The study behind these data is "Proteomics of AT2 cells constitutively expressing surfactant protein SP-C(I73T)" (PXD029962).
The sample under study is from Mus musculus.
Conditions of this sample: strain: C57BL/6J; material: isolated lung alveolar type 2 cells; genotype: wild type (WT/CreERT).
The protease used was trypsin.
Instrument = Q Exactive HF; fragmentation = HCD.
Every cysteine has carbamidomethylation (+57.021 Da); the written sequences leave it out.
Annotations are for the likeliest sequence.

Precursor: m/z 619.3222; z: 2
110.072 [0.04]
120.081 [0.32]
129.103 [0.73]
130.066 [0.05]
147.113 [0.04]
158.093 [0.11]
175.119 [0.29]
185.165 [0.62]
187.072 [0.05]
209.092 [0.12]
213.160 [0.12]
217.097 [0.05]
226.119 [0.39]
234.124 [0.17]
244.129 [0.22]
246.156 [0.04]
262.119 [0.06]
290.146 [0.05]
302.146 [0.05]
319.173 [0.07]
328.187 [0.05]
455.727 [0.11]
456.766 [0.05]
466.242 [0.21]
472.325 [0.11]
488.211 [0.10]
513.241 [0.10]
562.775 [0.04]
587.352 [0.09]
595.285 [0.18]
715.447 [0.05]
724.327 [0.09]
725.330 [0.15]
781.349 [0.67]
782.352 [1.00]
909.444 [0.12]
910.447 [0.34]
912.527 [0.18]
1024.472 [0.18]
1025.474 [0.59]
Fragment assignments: 175.119 y1 +R | 246.156 y2 +A | 472.325 y4 +LI | 587.352 y5 +D | 715.447 y6 +K | 262.119 b2 +NF | 158.093 y1-NH3 | 912.527 y9-CH4SO | 234.124 a2 | 120.081 F immonium
Top hit: NFGGM[+15.9949]KDLIAR
Est. probability: 99%
Modified residues: oxidation on M5
Chemical formula: C53H88N16O16S
Calculated monoisotopic mass: 1236.6285 Da
Mass error: +1.1 ppm
Explained intensity: 18%
Bond coverage: 6 of 10
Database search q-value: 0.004
Taxon: Mus musculus
Neutral mass: 1236.630 Da